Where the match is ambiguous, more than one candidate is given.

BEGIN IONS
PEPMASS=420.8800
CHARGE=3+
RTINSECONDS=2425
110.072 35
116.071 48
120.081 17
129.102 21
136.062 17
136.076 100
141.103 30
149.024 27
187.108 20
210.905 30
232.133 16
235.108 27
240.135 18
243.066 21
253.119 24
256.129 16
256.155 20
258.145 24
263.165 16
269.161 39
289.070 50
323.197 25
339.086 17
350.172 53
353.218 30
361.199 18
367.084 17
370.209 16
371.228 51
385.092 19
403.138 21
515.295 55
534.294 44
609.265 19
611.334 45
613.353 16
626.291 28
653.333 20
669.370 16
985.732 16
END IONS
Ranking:
1. KELYTDNQHL: 99%
PTMs: none; Molecular formula: C55H85N15O19; Monoisotopic mass: 1259.6146 Da; Bonds covered: 5 of 9; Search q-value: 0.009; From protein: CDK5 regulatory subunit-associated protein 2 (CDK5RAP2, Q96SN8); Protein's organism: Homo sapiens; Measured neutral mass: 1259.618 Da; Residues whose order the peaks leave open: K1-E2, D6-Q8, H9-L10
Peak identities: [(269.16, "y2"), (626.29, "y5"), (258.15, "b2"), (371.23, "b3"), (534.29, "b4"), (609.27, "y5-NH3"), (240.14, "b2-H2O"), (353.22, "b3-H2O"), (110.07, "imm H"), (136.08, "imm Y")]

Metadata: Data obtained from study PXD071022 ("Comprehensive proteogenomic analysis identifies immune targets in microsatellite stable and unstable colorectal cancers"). Taxonomy: Homo sapiens. Experimental condition: material: primary tumor tissue (colon); clinical group: colorectal adenocarcinoma; extract: HLA class I peptides (W6/32 immunoprecipitation). Enzyme: none (no digestion step). Instrument used: Orbitrap Ascend.